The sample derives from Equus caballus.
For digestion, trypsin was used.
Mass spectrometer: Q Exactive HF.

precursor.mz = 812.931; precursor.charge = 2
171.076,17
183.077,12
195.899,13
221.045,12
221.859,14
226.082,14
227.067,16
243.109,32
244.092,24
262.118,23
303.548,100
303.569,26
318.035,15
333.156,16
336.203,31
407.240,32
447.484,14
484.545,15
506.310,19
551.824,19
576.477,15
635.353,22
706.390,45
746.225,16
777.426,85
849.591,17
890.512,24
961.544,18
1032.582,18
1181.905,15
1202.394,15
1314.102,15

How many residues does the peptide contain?
Number of residues: 16.

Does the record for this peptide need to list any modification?
No, nothing to report.

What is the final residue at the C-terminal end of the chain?
The residue is asparagine (N).

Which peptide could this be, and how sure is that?
VVHAVEAALAAFNAQN (confidence 0.99)

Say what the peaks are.
243.109 (y2-H2O), 244.092 (y2-NH3), 262.118 (int FN), 333.156 (int AFN), 336.203 (b3), 407.240 (b4), 506.310 (b5), 635.353 (b6), 706.390 (b7), 777.426 (b8), 890.512 (b9), 961.544 (b10), 1032.582 (b11)

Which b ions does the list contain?
b3, b4, b5, b6, b7, b8, b9, b10 and b11.

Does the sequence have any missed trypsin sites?
It has none.